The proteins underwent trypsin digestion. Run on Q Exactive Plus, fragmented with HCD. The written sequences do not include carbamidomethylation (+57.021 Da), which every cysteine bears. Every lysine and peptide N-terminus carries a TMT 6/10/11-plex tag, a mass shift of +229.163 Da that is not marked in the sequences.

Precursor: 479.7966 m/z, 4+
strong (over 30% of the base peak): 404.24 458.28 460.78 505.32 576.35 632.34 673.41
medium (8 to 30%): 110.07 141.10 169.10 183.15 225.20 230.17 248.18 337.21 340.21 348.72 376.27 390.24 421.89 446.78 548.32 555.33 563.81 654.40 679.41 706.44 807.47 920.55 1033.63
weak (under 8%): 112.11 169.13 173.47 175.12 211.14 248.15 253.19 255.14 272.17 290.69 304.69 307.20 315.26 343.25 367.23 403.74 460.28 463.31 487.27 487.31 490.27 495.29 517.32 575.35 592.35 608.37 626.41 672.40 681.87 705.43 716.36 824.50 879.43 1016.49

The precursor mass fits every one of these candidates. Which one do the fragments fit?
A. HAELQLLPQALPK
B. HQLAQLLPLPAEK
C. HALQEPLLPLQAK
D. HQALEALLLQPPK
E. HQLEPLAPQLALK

B fits best. Number of matched b and y ions: 2 for A, 19 for B, 4 for C, 6 for D and 6 for E.

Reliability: 99%
Peak annotations:
ion	m/z
imm. H	110.07
int(PA-28)	141.10
int(PA)	169.10
int(LP-28)	183.15
int(LP)	211.14
intact tag	230.17
b2(2+)	248.15
b3(2+)	304.69
y4(2+)	337.21
b4(2+)	340.21
b1	367.23
y1	376.27
b5(2+)	404.24
b6(2+)	460.78
y2-18	487.31
b2	495.29
y2	505.32
b7(2+)	517.32
y3	576.35
b3	608.37
y4	673.41
b4	679.41
b11(2+)	706.44
b5	807.47
b6	920.55
b7	1033.63